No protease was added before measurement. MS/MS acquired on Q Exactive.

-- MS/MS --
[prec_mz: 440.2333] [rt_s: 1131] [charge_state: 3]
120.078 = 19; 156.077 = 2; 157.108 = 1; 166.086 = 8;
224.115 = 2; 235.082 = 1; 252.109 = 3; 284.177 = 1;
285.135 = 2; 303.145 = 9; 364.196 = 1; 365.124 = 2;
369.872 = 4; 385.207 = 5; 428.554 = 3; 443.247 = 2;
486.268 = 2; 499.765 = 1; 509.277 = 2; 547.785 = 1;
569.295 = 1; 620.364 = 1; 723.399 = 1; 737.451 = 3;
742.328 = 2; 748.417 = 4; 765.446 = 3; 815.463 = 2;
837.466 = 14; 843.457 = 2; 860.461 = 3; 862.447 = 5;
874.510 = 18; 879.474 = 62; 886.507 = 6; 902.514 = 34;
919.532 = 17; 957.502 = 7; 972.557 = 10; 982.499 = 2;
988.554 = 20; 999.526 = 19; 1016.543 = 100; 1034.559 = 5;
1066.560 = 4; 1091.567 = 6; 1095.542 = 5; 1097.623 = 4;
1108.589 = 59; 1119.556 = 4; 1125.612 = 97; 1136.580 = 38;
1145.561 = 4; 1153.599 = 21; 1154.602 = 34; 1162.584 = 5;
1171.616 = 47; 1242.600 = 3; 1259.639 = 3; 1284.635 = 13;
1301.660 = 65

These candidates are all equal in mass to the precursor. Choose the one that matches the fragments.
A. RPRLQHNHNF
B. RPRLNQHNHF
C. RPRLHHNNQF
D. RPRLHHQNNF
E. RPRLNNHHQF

Selected: B, RPRLNQHNHF. Matched b and y ions by option: 4 for A, 7 for B, 3 for C, 3 for D and 3 for E.

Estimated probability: 99%
What each peak is: 1016.54 b8; 1125.61 a9; 1136.58 b9-NH3; 902.51 b7; 1153.60 b9; 988.55 a8; 120.08 imm F; 999.53 b8-NH3; 874.51 a7; 303.15 y2; 166.09 y1; 1162.58 y9; 748.42 b6-NH3; 1145.56 y9-NH3; 737.45 a6; 765.45 b6; 285.14 y2-H2O; 443.25 b7-NH3(2+); 499.77 b8-H2O(2+); 620.36 b5-NH3